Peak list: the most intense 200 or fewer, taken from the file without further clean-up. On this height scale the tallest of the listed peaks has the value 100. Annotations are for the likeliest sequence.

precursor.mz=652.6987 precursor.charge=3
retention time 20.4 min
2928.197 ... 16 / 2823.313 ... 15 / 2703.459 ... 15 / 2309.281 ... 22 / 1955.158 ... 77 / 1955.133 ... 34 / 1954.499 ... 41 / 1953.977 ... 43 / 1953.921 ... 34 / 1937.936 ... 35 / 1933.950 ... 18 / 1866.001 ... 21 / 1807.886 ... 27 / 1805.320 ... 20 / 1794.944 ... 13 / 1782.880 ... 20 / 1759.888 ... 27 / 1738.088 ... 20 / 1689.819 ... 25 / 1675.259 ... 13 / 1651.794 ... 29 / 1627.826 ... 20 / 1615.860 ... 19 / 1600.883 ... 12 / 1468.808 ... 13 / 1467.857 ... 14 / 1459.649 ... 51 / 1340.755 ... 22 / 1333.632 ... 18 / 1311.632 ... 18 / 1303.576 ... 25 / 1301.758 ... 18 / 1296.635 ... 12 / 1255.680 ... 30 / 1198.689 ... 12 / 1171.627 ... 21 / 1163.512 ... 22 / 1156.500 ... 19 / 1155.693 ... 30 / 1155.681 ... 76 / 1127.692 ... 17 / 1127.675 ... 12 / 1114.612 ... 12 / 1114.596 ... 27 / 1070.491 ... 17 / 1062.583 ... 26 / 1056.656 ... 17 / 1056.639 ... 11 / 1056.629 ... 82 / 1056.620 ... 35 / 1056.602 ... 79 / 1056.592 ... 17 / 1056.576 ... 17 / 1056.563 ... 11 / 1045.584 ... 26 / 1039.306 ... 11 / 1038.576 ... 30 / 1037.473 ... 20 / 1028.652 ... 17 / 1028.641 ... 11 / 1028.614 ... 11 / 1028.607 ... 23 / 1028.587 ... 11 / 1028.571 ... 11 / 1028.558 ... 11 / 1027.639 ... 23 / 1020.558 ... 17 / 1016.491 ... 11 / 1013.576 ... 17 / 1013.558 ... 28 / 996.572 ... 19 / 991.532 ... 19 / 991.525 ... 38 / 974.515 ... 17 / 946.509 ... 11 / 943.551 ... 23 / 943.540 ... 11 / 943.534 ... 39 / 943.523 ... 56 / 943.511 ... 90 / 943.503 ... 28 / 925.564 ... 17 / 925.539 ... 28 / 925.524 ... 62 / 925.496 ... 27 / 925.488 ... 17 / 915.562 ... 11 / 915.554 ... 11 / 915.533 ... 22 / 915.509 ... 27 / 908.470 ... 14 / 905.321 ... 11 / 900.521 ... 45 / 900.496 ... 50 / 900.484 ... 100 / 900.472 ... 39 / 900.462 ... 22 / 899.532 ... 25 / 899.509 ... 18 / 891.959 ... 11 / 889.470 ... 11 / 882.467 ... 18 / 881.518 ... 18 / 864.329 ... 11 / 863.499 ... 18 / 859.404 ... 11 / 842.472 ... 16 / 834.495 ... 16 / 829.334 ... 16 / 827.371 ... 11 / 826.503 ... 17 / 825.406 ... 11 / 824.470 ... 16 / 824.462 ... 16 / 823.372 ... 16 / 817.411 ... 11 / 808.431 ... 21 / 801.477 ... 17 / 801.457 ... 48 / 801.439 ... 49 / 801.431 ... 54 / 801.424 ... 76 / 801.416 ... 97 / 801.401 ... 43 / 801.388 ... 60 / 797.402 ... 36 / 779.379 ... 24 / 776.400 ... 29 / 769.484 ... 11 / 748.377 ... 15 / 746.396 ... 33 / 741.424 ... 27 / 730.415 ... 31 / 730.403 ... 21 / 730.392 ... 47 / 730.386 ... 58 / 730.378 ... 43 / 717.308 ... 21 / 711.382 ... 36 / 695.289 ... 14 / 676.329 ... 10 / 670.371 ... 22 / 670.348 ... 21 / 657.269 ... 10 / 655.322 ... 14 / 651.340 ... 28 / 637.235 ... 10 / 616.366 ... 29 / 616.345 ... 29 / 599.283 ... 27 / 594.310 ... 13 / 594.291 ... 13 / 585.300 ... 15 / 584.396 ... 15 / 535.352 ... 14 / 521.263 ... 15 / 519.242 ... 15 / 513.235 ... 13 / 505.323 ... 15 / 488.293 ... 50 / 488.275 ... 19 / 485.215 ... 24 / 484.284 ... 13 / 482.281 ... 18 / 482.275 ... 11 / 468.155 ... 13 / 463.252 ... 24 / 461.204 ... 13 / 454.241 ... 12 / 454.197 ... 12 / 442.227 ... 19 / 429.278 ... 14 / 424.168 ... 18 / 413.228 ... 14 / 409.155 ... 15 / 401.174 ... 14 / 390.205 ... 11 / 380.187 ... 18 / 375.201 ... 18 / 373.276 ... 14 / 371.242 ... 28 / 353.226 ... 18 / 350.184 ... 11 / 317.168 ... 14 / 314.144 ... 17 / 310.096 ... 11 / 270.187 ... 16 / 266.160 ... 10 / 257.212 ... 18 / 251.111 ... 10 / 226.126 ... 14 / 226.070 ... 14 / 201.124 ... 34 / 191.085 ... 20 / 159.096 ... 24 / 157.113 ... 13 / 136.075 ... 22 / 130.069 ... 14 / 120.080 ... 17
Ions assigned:
ion	m/z
y3 +REA	375.201
y4 +L	488.275
y5 +Q	616.345
y6 +N	730.386
y7 +A	801.424
y8 +V	900.484
y9 +L	1013.558
y10 +T	1114.612
b3 +ITR	371.242
b6 +LQE	741.424
b7 +T	842.472
b8 +T	943.523
b9 +L	1056.602
b10 +V	1155.681
b12 +AN	1340.755
b13 +Q	1468.808
y8-H2O	882.467
y8-NH3 2+	442.227
b3-H2O	353.226
b7-H2O	824.462
b7-NH3 2+	413.228
b8-H2O	925.524
b8-H2O 2+	463.252
b9-H2O	1038.576
a8	915.533
a9	1028.614
a10	1127.675
ANQ internal	314.144
Possible identities:
  ITRLQETTLVANQLREA | firm
Modifications: none; Elemental formula: C83H146N26O28; Theoretical neutral mass: 1955.0800 Da; Share of listed intensity explained: 19%; Cleavages seen: 10 of 16; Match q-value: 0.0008; From protein: Lysosomal alpha-mannosidase (MAN2B1, O00754); Location: 948-964; Precursor neutral mass: 1955.074 Da; Stretches of unproven order: I1-R3, L4-E6, R15-A17

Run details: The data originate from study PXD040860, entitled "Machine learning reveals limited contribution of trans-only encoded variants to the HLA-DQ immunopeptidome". Taxonomy: Homo sapiens. Digestion enzyme: none used. Acquisition was done on TripleTOF 5600.